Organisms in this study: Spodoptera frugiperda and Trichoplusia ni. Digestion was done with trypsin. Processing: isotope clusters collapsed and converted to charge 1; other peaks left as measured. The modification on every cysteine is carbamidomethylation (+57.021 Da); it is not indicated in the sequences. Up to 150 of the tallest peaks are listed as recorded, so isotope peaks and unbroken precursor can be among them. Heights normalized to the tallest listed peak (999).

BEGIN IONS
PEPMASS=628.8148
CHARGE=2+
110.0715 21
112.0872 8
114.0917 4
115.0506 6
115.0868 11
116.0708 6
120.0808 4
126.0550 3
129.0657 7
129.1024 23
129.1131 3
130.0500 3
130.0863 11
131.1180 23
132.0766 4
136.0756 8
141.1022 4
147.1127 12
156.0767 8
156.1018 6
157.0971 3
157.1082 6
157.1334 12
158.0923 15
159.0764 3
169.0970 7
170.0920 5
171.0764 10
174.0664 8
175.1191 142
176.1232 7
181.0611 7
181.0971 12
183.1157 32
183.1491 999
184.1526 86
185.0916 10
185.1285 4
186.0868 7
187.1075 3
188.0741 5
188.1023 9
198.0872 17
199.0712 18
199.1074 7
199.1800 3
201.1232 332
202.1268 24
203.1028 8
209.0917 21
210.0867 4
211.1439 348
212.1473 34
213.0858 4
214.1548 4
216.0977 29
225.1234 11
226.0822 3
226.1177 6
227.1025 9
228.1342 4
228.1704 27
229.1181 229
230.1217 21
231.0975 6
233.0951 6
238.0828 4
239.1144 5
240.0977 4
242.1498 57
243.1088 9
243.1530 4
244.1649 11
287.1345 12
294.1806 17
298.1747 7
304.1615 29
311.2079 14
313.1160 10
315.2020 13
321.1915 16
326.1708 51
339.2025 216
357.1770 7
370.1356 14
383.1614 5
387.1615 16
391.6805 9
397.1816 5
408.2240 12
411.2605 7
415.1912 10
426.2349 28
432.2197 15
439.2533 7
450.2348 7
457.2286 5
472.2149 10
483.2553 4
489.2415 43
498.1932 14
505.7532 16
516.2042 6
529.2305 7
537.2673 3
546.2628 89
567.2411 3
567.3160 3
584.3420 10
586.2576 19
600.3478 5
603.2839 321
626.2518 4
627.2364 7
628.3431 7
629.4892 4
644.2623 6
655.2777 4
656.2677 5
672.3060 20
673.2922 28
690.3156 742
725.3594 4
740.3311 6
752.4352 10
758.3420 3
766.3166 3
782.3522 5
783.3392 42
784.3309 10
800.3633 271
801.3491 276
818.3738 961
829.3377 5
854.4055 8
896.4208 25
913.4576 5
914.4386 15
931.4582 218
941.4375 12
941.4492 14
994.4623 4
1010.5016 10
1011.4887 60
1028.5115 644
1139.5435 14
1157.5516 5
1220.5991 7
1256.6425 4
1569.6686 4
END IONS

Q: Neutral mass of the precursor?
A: The calculation (m/z − 1.00728) × 2 returns 1255.615 Da.

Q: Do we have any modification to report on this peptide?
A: No, none.

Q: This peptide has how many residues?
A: Number of residues: 12.

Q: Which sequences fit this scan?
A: VEPIQSGGGQER (confidence 0.99)

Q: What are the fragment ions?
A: 175.12 y1; 304.16 y2; 432.22 y3; 489.24 y4; 546.26 y5; 603.28 y6; 690.32 y7; 818.37 y8; 931.46 y9; 1028.51 y10; 1157.55 y11; 229.12 b2; 326.17 b3; 439.25 b4; 567.32 b5; 157.11 y1-H2O; 158.09 y1-NH3; 287.13 y2-NH3; 415.19 y3-NH3; 472.21 y4-NH3; 529.23 y5-NH3; 586.26 y6-NH3; 672.31 y7-H2O; 673.29 y7-NH3; 800.36 y8-H2O; 801.35 y8-NH3; 914.44 y9-NH3; 457.23 y9-H2O²⁺; 1010.50 y10-H2O; 1011.49 y10-NH3; 505.75 y10-H2O²⁺; 1139.54 y11-H2O; 201.12 a2; 298.17 a3; 411.26 a4; 115.05 int GG; 183.15 int PI-CO; 186.09 int GQ; 188.10 int QS-CO; 198.09 int QS-H2O; 199.11 int EP-CO; 209.09 int EP-H2O; 211.14 int PI; 214.15 int IQ-CO; 216.10 int QS; 227.10 int EP; 242.15 int IQ; 243.11 int GGQ; 339.20 int PIQ; 426.23 int PIQS; 483.26 int PIQSG; 112.09 imm R-NH3; 129.11 imm R; 176.12 y1 iso1; 184.15 int PI-CO iso1; 202.13 a2 iso1; 212.15 int PI iso1; 230.12 b2 iso1; 243.15 int IQ iso1

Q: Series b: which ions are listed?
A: b2, b3, b4 and b5.

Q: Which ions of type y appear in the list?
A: y1, y2, y3, y4, y5, y6, y7, y8, y9, y10 and y11.

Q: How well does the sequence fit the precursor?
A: Calculated m/z 628.8151 implies an error of -0.5 ppm.